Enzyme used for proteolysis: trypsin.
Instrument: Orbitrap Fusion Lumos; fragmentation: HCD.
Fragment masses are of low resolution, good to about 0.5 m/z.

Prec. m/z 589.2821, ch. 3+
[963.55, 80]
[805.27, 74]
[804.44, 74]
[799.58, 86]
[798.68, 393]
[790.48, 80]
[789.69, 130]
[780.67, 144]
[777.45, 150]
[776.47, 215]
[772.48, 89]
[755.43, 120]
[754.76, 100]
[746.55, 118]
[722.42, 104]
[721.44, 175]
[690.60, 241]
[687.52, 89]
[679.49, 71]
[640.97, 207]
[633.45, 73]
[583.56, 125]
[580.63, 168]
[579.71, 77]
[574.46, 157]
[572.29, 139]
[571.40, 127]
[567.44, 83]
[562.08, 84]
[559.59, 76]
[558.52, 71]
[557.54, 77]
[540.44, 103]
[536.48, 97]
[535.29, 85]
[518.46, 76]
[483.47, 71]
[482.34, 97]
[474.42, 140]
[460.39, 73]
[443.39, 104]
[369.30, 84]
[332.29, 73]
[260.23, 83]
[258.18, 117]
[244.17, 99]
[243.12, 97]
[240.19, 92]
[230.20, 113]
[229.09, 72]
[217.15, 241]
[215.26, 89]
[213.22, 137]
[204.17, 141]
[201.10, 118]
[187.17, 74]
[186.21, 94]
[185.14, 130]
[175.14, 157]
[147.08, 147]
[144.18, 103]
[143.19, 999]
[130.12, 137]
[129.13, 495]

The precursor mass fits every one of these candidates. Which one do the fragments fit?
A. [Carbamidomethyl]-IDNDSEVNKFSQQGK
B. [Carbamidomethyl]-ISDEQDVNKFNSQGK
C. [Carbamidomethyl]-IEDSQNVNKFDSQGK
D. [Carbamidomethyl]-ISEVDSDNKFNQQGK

The answer is D.

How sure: very likely
Fragment matches: y1 (147.08), y2 (204.17), y3 (332.29), y4 (460.39), y6 (721.44), y8 (963.55), y8²⁺ (482.34), y11²⁺ (640.97), y12²⁺ (690.60), y13²⁺ (754.76), y14²⁺ (798.68), b2 (258.18), y1-H2O (129.13), b2-H2O (240.19), b3-H2O (369.30), a1 (143.19), a2 (230.20), y5 or y10-H2O²⁺ (574.46), y6 13C (722.42)